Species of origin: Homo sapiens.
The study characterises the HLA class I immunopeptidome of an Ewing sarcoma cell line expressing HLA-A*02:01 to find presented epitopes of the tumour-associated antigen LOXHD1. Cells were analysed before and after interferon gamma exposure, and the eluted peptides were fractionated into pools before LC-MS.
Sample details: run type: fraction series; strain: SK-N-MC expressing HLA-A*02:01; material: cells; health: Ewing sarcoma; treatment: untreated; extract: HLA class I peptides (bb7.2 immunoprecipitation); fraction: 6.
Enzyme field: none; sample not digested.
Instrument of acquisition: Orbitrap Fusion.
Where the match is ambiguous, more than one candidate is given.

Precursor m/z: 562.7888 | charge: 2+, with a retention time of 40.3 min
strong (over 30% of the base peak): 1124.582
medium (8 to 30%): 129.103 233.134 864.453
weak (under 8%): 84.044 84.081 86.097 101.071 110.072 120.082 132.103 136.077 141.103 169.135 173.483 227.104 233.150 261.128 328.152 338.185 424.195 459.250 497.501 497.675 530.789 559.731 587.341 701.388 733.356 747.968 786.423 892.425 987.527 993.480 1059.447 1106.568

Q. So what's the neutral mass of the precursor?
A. 1123.563 Da, calculated as (m/z − 1.00728) × 2.

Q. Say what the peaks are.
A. 132.103: y_1 +I; 233.150: y_2 +T; 459.250: y_4 +PE; 587.341: y_5 +K; 701.388: y_6 +N; 864.453: y_7 +Y; 261.128: b_2 +M(ox)I; 424.195: b_3 +Y; 892.425: b_7; 993.480: b_8 +T; 233.134: a_2; 530.789: p-CH4SO++; 328.152: internal PET; 84.044: imm E-H2O; 84.081: imm K-NH3; 86.097: imm L/I; 136.077: imm Y

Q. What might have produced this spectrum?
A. M(ox)IYNKPETI
Estimated confidence: 99%